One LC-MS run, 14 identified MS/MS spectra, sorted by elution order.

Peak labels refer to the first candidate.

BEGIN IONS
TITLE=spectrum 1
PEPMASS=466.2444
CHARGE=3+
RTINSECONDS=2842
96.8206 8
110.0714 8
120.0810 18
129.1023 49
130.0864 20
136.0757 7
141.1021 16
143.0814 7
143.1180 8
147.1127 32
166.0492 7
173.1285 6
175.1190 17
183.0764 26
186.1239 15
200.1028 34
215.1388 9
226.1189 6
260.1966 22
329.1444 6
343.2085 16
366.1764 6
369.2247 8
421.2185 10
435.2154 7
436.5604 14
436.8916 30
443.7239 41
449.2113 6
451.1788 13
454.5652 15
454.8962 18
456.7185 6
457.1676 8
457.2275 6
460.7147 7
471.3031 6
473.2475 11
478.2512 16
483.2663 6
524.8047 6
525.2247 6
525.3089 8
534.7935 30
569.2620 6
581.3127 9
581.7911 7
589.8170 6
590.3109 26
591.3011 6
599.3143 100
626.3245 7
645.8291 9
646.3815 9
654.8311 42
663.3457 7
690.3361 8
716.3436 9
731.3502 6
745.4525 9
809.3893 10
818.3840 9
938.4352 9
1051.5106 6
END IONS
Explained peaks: 110.0714 = immonium H; 129.1023 = y(1)-H2O+; 130.0864 = y(1)-NH3+; 147.1127 = y(1)+; 183.0764 = b(2)-NH3+; 200.1028 = b(2)+; 260.1966 = y(2)+; 329.1444 = b(3)+; 478.2512 = y(8)++; 534.7935 = y(9)++; 569.2620 = b(10)++; 590.3109 = y(10)-H2O++; 599.3143 = y(10)++; 654.8311 = y(11)-NH3++; 663.3457 = y(11)++
Sequence: AQELSHRGEELK (99%)
Monoisotopic mass: 1395.7106 Da | Precursor error: +0.5 ppm | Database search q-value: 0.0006

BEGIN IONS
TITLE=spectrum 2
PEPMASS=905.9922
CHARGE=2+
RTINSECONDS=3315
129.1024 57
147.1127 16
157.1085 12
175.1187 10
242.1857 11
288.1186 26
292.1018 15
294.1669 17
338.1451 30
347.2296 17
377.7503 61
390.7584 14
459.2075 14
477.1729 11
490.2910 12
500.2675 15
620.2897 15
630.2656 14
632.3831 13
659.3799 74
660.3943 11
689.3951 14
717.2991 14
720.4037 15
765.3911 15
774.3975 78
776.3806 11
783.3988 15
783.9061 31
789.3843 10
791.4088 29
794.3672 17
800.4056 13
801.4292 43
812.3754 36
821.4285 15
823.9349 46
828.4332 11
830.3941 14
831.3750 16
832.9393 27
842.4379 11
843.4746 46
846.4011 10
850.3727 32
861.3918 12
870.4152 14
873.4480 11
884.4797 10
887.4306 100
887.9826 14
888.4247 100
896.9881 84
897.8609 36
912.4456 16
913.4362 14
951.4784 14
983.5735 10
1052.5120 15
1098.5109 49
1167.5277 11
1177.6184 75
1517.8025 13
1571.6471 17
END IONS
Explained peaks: 129.1024 = y(1)-H2O+; 147.1127 = y(1)+; 294.1669 = b(2)+; 347.2296 = y(3)+; 490.2910 = b(4)+; 660.3943 = b(6)+; 774.3975 = b(17)-H2O++; 783.3988 = b(17)++; 823.9349 = b(18)-H2O++; 832.9393 = b(18)++; 843.4746 = b(8)-NH3+; 896.9881 = p-H2O++; 951.4784 = y(11)+; 1052.5120 = y(12)+; 1517.8025 = y(17)+
Sequence: RHPVVAVTGSSGAGTSTVK (90%)
Monoisotopic mass: 1809.9697 Da | Precursor error: +0.1 ppm | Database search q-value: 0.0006

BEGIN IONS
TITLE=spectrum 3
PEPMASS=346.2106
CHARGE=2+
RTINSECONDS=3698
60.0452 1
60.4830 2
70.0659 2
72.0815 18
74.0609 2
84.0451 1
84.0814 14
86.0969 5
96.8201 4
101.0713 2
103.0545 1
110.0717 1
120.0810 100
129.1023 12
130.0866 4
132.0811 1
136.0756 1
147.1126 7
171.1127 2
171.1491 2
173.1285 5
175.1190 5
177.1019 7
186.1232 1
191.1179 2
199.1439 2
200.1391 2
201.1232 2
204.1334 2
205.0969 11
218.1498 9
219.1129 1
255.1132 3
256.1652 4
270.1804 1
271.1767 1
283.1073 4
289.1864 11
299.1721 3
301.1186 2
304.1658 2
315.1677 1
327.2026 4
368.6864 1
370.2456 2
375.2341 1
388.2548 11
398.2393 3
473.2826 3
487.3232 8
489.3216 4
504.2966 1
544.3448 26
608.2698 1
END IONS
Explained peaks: 72.0815 = immonium V; 84.0814 = immonium K-NH3; 120.0810 = immonium F; 129.1023 = y(1)-H2O+; 130.0866 = y(1)-NH3+; 147.1126 = y(1)+; 171.1127 = internal VA; 171.1491 = internal VV-CO; 177.1019 = a(2)+; 199.1439 = internal VV; 200.1391 = y(2)-H2O+; 201.1232 = y(2)-NH3+; 205.0969 = b(2)+; 218.1498 = y(2)+; 256.1652 = internal GVV; 270.1804 = internal VVA; 271.1767 = y(3)-H2O+; 289.1864 = y(3)+; 304.1658 = b(3)+; 327.2026 = internal GVVA; 370.2456 = y(4)-H2O+; 388.2548 = y(4)+; 487.3232 = y(5)+; 544.3448 = y(6)+
Sequence: FGVVAAK (99%)
Monoisotopic mass: 690.4065 Da | Precursor error: +0.3 ppm | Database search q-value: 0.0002

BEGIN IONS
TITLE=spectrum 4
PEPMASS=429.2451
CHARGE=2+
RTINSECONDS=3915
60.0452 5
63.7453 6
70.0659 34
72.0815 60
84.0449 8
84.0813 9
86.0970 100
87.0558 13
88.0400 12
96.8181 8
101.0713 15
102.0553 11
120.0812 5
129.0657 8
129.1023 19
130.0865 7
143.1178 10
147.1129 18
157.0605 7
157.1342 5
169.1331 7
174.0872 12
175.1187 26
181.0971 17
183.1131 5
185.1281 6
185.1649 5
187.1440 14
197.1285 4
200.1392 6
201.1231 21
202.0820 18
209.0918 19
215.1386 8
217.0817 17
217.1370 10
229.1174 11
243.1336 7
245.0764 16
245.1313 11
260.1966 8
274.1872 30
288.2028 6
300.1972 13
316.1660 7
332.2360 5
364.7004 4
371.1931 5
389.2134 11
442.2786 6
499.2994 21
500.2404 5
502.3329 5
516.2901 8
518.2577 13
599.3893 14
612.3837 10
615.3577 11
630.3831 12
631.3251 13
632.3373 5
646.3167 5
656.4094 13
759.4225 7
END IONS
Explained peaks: 60.0452 = immonium S; 70.0659 = immonium P; 86.0970 = immonium L/I; 87.0558 = a(1)+; 174.0872 = a(2)+; 175.1187 = y(1)+; 202.0820 = b(2)+; 288.2028 = y(2)+; 300.1972 = y(5)++; 502.3329 = y(4)+; 599.3893 = y(5)+; 656.4094 = y(6)+
Sequence: NSGPTLIR (99%)
Monoisotopic mass: 856.4767 Da | Precursor error: -1.2 ppm | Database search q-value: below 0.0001

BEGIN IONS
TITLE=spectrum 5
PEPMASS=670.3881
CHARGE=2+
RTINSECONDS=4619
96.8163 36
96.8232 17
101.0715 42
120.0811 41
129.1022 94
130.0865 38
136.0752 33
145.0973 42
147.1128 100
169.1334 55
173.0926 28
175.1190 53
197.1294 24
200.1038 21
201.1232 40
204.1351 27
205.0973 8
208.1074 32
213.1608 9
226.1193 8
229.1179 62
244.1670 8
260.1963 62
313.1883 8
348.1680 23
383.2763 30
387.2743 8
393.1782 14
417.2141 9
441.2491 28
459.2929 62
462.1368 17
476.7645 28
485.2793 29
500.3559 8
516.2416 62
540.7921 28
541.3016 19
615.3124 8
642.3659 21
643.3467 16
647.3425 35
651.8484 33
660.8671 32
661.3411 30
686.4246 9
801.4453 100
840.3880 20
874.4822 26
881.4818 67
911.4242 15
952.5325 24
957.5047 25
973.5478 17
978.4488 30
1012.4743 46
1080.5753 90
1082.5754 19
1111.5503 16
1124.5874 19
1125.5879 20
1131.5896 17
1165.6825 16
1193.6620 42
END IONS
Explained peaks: 101.0715 = immonium Q; 129.1022 = y(1)-H2O+; 130.0865 = y(1)-NH3+; 147.1128 = y(1)+; 260.1963 = y(2)+; 313.1883 = internal AQL; 383.2763 = b(3)+; 441.2491 = b(8)++; 459.2929 = y(4)+; 476.7645 = b(9)++; 540.7921 = b(10)++; 643.3467 = y(6)-H2O+; 881.4818 = b(8)+; 952.5325 = b(9)+; 957.5047 = y(9)+; 1080.5753 = b(10)+; 1193.6620 = b(11)+
Sequence: LLRPQASDAQLK (99%)
Monoisotopic mass: 1338.7619 Da | Precursor error: -0.2 ppm | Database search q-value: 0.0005

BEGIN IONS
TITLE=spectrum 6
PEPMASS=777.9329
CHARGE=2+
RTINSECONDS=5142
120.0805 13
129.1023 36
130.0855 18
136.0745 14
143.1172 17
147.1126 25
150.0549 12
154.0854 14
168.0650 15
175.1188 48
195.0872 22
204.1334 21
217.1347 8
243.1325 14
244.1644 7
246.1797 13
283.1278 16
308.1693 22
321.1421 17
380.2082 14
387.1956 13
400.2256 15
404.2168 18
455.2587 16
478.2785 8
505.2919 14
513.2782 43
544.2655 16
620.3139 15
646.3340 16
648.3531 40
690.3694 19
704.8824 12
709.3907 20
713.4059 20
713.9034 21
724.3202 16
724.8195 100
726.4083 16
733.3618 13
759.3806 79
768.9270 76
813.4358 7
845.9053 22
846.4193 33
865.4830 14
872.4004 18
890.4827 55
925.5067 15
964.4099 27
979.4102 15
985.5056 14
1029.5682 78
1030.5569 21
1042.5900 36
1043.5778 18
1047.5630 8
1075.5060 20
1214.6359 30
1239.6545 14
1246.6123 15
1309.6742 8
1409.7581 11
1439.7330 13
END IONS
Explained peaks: 129.1023 = y(1)-H2O+; 130.0855 = y(1)-NH3+; 147.1126 = y(1)+; 246.1797 = y(2)+; 505.2919 = y(5)+; 513.2782 = b(5)+; 646.3340 = b(14)-H2O++; 690.3694 = y(7)+; 704.8824 = b(15)++; 709.3907 = b(7)+; 713.4059 = y(15)++; 713.9034 = y(15)++ 13C; 768.9270 = p-H2O++; 865.4830 = b(9)+; 1042.5900 = y(11)+; 1309.6742 = b(14)+
Sequence: ERGGIPVGVGQGTTVK (90%)
Monoisotopic mass: 1553.8526 Da | Precursor error: -0.8 ppm | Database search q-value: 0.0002

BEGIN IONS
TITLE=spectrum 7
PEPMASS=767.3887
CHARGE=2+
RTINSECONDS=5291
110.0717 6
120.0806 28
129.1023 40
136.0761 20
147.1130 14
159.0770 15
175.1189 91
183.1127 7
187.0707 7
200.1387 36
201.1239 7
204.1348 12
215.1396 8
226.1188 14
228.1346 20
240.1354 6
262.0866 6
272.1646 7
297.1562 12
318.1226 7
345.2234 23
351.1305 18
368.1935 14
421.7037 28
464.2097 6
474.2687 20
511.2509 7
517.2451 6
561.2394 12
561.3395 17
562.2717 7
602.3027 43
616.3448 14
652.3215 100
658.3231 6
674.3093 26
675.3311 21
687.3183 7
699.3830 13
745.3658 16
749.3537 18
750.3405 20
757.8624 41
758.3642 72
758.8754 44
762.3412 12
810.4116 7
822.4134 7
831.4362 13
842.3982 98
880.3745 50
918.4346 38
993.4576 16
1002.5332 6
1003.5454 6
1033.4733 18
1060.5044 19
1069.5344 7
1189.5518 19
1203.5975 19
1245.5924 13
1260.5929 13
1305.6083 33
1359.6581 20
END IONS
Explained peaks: 159.0770 = b(2)+; 175.1189 = y(1)+; 272.1646 = b(3)+; 345.2234 = y(3)+; 474.2687 = y(4)+; 616.3448 = b(6)+; 758.8754 = p-NH3++; 918.4346 = y(8)+; 1060.5044 = b(10)+; 1189.5518 = b(11)+; 1245.5924 = y(11)-NH3+; 1260.5929 = b(12)+; 1359.6581 = b(13)+
Sequence: SALSTRPSMEEAVR (99%)
Monoisotopic mass: 1532.7617 Da | Precursor error: +0.8 ppm | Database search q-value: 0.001

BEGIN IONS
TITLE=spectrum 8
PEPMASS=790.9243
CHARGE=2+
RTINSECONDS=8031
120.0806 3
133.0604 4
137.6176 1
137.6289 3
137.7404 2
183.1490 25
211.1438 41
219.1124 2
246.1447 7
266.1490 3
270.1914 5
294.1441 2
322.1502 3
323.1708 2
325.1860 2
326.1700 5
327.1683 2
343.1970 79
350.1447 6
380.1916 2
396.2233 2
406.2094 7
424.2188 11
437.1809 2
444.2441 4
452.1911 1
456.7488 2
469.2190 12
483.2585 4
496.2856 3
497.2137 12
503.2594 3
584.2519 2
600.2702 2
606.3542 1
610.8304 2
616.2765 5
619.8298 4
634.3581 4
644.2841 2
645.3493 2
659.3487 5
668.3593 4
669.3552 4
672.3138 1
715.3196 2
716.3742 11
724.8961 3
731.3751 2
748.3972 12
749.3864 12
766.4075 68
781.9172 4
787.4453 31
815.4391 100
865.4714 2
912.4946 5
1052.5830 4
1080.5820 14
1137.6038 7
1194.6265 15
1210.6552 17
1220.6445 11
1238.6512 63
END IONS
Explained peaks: 133.0604 = y(1)+; 183.1490 = internal LP-CO; 211.1438 = internal LP; 246.1447 = y(2)+; 266.1490 = internal PPA; 270.1914 = b(2)+; 323.1708 = internal PPAG; 325.1860 = y(3)-H2O+; 326.1700 = y(3)-NH3+; 327.1683 = internal PAGT; 343.1970 = y(3)+; 424.2188 = internal PPAGT; 444.2441 = y(4)+; 456.7488 = b(8)++; 483.2585 = y(5)-H2O+; 496.2856 = b(4)+; 619.8298 = b(12)++; 659.3487 = b(13)-H2O++; 668.3593 = b(13)++; 669.3552 = y(7)+; 716.3742 = b(6)+; 724.8961 = b(14)++; 748.3972 = y(8)-H2O+; 749.3864 = y(8)-NH3+; 766.4075 = y(8)+; 781.9172 = p-H2O++; 787.4453 = a(7)+; 815.4391 = b(7)+; 865.4714 = y(9)+; 912.4946 = b(8)+; 1052.5830 = a(10)+; 1080.5820 = b(10)+; 1137.6038 = b(11)+; 1210.6552 = a(12)+; 1220.6445 = b(12)-H2O+; 1238.6512 = b(12)+
Sequence: RLPEGYVPPAGTPLN (99%)
Monoisotopic mass: 1579.8358 Da | Precursor error: -1.1 ppm | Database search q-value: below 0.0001

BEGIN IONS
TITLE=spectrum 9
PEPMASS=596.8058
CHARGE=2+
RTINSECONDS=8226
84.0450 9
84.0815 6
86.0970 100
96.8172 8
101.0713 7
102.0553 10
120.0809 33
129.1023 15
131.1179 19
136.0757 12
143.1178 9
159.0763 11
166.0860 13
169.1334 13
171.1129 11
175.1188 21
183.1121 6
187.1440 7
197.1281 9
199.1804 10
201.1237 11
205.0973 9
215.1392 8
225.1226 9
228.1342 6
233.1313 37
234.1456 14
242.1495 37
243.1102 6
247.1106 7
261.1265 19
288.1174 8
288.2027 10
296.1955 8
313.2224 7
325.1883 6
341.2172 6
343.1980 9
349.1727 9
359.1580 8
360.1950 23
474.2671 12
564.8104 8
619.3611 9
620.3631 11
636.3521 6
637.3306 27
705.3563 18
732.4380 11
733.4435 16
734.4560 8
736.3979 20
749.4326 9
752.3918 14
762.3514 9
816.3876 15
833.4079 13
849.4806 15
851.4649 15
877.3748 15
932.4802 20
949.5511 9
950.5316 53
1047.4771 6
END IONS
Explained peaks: 84.0450 = immonium Q-NH3; 84.0815 = immonium K-NH3; 86.0970 = immonium L/I; 101.0713 = immonium Q; 129.1023 = y(1)-H2O+; 197.1281 = b(2)-CH4SO+; 233.1313 = a(2)+; 234.1456 = y(2)+; 261.1265 = b(2)+; 296.1955 = b(3)-CH4SO+; 341.2172 = internal LVQ; 349.1727 = y(3)+; 360.1950 = b(3)+; 705.3563 = y(6)+; 816.3876 = y(7)-NH3+; 833.4079 = y(7)+; 932.4802 = y(8)+
Sequence: M[+15.9949]LVQGWLDSK (99%)
Monoisotopic mass: 1191.5958 Da | Precursor error: +1.0 ppm | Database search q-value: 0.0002

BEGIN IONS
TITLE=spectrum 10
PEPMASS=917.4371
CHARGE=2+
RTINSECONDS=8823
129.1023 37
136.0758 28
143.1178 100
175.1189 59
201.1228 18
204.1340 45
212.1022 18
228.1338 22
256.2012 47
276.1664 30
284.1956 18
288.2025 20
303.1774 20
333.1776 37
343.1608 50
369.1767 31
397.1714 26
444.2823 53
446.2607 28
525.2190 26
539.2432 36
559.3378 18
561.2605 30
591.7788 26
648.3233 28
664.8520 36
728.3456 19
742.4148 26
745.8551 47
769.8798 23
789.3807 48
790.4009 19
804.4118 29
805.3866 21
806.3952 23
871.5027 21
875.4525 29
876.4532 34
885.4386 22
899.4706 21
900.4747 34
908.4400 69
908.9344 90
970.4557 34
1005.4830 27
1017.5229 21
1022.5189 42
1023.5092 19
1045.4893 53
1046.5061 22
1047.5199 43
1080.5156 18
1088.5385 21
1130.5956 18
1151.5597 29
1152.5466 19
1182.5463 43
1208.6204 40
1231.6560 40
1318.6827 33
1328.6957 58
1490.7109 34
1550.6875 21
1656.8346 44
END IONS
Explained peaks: 175.1189 = y(1)+; 303.1774 = y(2)+; 539.2432 = b(5)+; 561.2605 = y(4)+; 591.7788 = y(9)++; 648.3233 = y(10)++; 789.3807 = b(7)+; 908.4400 = p-H2O++; 908.9344 = p-NH3++; 1045.4893 = b(9)+; 1182.5463 = y(9)+
Sequence: [-17.0265]-QALQDLHQQLDEEQR (99%)
Monoisotopic mass: 1832.8653 Da | Precursor error: -3.1 ppm | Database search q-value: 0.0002

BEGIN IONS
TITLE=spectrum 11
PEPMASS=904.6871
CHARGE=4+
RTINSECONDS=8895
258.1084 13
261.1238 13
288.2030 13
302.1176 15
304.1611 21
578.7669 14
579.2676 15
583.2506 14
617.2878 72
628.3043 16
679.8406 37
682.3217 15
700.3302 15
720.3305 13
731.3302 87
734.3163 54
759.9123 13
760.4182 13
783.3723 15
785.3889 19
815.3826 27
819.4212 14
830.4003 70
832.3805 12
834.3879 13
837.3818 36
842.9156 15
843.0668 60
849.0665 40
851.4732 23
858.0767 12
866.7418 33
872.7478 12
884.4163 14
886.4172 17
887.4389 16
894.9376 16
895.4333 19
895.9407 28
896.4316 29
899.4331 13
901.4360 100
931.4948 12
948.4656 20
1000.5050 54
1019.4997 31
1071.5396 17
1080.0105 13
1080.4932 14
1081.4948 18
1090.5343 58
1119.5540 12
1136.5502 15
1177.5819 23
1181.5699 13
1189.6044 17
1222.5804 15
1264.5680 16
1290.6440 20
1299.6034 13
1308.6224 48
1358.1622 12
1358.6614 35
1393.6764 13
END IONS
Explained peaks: 261.1238 = b(2)+; 304.1611 = y(2)+; 578.7669 = b(11)++; 579.2676 = b(11)++ 13C; 617.2878 = y(5)+; 628.3043 = b(12)++; 720.3305 = b(7)+; 731.3302 = y(6)+; 815.3826 = b(23)+++; 830.4003 = y(7)+; 842.9156 = b(16)++; 849.0665 = b(24)+++; 872.7478 = b(25)+++; 884.4163 = y(8)-NH3+; 901.4360 = y(8)+; 1000.5050 = y(9)+; 1071.5396 = y(10)+; 1080.0105 = b(20)++; 1136.5502 = b(21)++; 1222.5804 = b(23)++; 1264.5680 = b(24)-NH3++; 1299.6034 = b(25)-H2O++; 1308.6224 = b(25)++; 1358.1622 = b(26)++; 1358.6614 = b(26)++ 13C; 1393.6764 = b(27)++
Sequence: YPLSSGDGHLEVATTRPETM[+15.9949]LGDTAVAVNPTDER (90%)
Monoisotopic mass: 3614.7159 Da | Precursor error: +0.9 ppm | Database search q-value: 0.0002

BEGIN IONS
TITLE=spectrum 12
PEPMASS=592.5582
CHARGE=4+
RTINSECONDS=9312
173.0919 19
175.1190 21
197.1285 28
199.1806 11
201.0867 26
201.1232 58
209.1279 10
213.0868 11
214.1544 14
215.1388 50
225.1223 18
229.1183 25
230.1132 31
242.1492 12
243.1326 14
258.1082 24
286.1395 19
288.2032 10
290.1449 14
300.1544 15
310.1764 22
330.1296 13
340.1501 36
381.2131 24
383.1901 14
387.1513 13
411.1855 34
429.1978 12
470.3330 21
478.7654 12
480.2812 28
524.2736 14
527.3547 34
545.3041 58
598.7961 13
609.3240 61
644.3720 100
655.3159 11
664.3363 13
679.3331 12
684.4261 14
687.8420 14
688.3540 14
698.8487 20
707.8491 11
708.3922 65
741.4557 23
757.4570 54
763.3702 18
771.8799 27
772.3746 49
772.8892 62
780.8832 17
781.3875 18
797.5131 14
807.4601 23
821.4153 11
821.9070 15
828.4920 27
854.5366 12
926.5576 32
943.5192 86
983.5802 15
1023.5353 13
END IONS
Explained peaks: 214.1544 = a(2)+; 225.1223 = b(2)-NH3+; 242.1492 = b(2)+; 300.1544 = internal EVA; 310.1764 = y(2)+; 381.2131 = y(3)+; 480.2812 = y(4)+; 609.3240 = y(5)+; 664.3363 = b(12)-NH3++; 707.8491 = b(13)-NH3++; 708.3922 = y(6)+; 771.8799 = b(14)-H2O++; 772.3746 = b(14)-NH3++; 780.8832 = b(14)++; 781.3875 = b(14)++ 13C; 807.4601 = y(7)+; 821.4153 = b(15)-H2O++; 821.9070 = b(15)-NH3++; 1023.5353 = y(9)+
Sequence: QLSTEVHTHPTLSEVVEVAYK (90%)
Monoisotopic mass: 2366.2118 Da | Precursor error: -3.4 ppm | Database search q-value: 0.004

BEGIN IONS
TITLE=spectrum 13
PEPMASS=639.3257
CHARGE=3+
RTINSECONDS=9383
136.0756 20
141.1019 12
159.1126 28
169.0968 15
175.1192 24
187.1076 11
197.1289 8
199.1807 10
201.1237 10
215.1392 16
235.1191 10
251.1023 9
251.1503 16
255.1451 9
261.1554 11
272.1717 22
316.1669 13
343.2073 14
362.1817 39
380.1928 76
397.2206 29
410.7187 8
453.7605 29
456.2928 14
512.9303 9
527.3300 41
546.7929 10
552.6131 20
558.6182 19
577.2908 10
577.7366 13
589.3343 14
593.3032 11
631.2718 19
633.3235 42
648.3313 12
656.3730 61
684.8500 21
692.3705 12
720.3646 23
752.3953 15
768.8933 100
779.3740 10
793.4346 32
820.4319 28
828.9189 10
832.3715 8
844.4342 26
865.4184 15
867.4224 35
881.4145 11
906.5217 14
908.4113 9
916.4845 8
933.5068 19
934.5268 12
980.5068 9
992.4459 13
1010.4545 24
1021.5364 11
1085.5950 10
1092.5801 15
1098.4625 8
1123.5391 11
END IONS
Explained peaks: 141.1019 = internal PA-CO; 169.0968 = internal PA; 175.1192 = y(1)+; 215.1392 = a(2)+; 235.1191 = internal HP; 251.1503 = internal IH; 255.1451 = y(2)-NH3+; 272.1717 = y(2)+; 316.1669 = internal PAF; 343.2073 = y(3)+; 362.1817 = b(3)-H2O+; 380.1928 = b(3)+; 397.2206 = y(7)++; 453.7605 = y(8)++; 456.2928 = y(4)+; 512.9303 = y(14)+++; 527.3300 = y(5)+; 546.7929 = y(10)++; 558.6182 = y(15)+++; 631.2718 = internal PAFEAD; 633.3235 = p-H2O+++; 656.3730 = y(6)+; 684.8500 = y(12)++; 720.3646 = y(13)++; 768.8933 = y(14)++; 793.4346 = y(7)+; 828.9189 = y(15)-NH3++; 906.5217 = y(8)+; 992.4459 = b(9)-H2O+; 1010.4545 = b(9)+; 1021.5364 = y(9)+; 1092.5801 = y(10)+; 1123.5391 = b(10)+
Sequence: EIHPAFEADLHEALAPR (99%)
Monoisotopic mass: 1914.9588 Da | Precursor error: -1.8 ppm | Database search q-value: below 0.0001
Probable second peptide in the scan: LLDHNVQLLDYSQLNK, 3+, precursor 638.34. Ions: 261.1554 = y(2)+; 589.3343 = y(5)+; 593.3032 = b(5)+; 692.3705 = b(6)+; 752.3953 = y(6)+; 820.4319 = b(7)+; 867.4224 = y(7)+; 980.5068 = y(8)+

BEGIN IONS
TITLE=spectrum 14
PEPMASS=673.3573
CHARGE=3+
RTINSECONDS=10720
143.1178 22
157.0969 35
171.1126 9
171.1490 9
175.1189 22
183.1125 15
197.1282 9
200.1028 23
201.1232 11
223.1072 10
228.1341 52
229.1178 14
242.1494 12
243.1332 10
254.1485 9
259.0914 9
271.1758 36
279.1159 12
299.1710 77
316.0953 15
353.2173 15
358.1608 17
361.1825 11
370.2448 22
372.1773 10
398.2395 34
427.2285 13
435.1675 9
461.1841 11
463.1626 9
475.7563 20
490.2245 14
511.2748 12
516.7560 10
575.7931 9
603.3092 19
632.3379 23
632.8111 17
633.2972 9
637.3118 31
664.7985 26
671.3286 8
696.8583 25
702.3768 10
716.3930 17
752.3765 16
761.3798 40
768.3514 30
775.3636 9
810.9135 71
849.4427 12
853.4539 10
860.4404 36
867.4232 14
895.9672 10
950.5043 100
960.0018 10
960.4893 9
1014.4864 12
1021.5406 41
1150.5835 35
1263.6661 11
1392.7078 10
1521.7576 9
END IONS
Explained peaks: 143.1178 = internal AV-CO; 157.0969 = b(2)+; 171.1126 = internal AV; 175.1189 = y(1)+; 200.1028 = internal GAA; 201.1232 = internal VE-CO; 228.1341 = b(3)+; 229.1178 = internal VE; 242.1494 = internal AAV; 243.1332 = internal EL; 259.0914 = internal EE; 271.1758 = a(4)+; 299.1710 = b(4)+; 358.1608 = internal VEE; 361.1825 = y(3)+; 370.2448 = a(5)+; 372.1773 = internal EEL; 398.2395 = b(5)+; 427.2285 = y(7)++; 475.7563 = y(8)++; 490.2245 = y(4)+; 511.2748 = y(9)++; 575.7931 = y(10)++; 603.3092 = y(5)+; 632.3379 = y(11)++; 696.8583 = y(12)++; 716.3930 = y(6)+; 752.3765 = y(13)-H2O++; 761.3798 = y(13)++; 810.9135 = y(14)++; 853.4539 = y(7)+; 860.4404 = y(15)++; 895.9672 = y(16)++; 950.5043 = y(8)+; 960.0018 = y(18)++; 1021.5406 = y(9)+; 1150.5835 = y(10)+; 1263.6661 = y(11)+; 1392.7078 = y(12)+; 1521.7576 = y(13)+
Sequence: VGAAVVEELEAPHLLEADR (99%)
Monoisotopic mass: 2017.0480 Da | Precursor error: +1.0 ppm | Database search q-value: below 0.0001

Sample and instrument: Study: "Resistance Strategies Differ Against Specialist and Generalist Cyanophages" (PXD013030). Digestion protease: trypsin. Acquisition: HCD on Q Exactive.